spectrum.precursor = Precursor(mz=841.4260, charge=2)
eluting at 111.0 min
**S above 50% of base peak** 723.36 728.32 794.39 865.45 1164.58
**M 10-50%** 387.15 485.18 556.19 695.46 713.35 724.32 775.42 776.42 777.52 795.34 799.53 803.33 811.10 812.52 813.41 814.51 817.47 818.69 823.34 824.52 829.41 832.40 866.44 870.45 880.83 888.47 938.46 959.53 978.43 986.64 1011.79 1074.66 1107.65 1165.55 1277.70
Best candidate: FASVLGEIAADFAQDK (0.99)
Mods: none
Elemental formula: C76H116N18O25
Intensity explained: 63%
Bond coverage: 8 of 15
From protein: N-methyl-L-tryptophan oxidase (solA, P58523)
Position in protein: 342-357
Taxon: Escherichia coli
Neutral mass: 1680.837 Da
What each peak is: 387.15 is b4-H2O, 723.36 is y6, 724.32 is y6+i, 794.39 is y7, 795.34 is y7+i, 799.53 is b8-H2O, 817.47 is b8, 832.40 is parent-H2O²⁺, 865.45 is y8, 866.44 is y8+i, 870.45 is b9-H2O, 888.47 is b9, 959.53 is b10, 978.43 is y9, 1074.66 is b11, 1107.65 is y10, 1164.58 is y11, 1165.55 is y11+i, 1277.70 is y12

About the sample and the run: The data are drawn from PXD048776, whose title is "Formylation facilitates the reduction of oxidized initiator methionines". Derived from Escherichia coli. Conditions of this sample: method: C18 nanoLC, Orbitrap Fusion Lumos, positive mode, DDA CID. Protein cleavage by trypsin. Fragmented by CID. Expect fragment mass errors of up to 0.5 m/z.